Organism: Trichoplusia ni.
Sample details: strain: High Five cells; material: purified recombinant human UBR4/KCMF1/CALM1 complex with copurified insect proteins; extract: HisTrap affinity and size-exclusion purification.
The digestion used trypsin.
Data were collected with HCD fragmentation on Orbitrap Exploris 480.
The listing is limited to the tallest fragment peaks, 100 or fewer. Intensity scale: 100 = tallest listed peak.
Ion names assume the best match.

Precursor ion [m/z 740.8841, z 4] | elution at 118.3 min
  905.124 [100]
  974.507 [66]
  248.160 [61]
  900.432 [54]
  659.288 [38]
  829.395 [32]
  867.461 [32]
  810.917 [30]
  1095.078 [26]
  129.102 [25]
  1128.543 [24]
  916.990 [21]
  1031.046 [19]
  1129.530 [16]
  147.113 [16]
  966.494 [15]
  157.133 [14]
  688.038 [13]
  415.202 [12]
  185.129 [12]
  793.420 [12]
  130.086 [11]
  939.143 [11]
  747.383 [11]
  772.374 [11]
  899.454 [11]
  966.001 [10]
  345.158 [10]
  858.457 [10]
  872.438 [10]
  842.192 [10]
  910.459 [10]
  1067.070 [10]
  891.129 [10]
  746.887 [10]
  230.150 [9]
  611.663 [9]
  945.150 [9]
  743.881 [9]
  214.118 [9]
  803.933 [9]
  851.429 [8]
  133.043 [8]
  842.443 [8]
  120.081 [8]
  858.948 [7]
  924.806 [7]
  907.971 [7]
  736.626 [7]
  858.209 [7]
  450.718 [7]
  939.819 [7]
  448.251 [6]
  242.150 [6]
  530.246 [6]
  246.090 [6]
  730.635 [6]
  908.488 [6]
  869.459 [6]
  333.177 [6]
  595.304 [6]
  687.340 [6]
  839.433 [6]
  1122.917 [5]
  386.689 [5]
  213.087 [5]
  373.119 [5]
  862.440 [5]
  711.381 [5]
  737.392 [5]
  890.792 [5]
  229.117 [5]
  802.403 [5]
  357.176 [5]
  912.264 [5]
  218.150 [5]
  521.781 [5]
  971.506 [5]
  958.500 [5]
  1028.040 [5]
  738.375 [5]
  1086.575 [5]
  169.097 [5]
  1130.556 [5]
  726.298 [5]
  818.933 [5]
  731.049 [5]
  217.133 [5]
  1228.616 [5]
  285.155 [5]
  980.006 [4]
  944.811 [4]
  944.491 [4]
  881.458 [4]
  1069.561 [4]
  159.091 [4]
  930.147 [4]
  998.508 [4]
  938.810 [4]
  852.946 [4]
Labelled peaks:
147.113,y(1)+ +K
248.160,y(2)+ +T
746.887,y(13)++
810.917,y(14)++ +Q
867.461,y(15)++ +L
916.990,y(16)++ +V
611.663,y(16)+++
974.507,y(17)++ +D
1031.046,y(18)++ +L
711.381,y(19)+++ +A
1095.078,y(20)++ +G
530.246,b(4)+
659.288,b(5)+ +E
772.374,b(6)+ +L
386.689,b(6)++
829.395,b(7)+ +G
415.202,b(7)++
900.432,b(8)+ +A
450.718,b(8)++
1128.543,b(10)+ +LD
737.392,b(20)+++
905.124,b(24)+++
938.810,b(25)+++ +T
129.102,y(1)-H2O+
130.086,y(1)-NH3+
230.150,y(2)-H2O+
738.375,y(13)-NH3++
802.403,y(14)-NH3++
858.457,y(15)-H2O++
858.948,y(15)-NH3++
908.488,y(16)-NH3++
966.001,y(17)-NH3++
872.438,a(8)+
736.626,prec-NH3++++
157.133,internal AL-CO
185.129,internal AL
229.117,internal LD
242.150,internal LQ
357.176,internal GALD
159.091,imm. W
747.383,y(13)++ isotope
939.143,b(25)+++ isotope
Candidates, best first: {"(carb)-GRWSELGALDVLQMLGRAGRPQYDTK": 0.65}
Observed mass: 2959.507 Da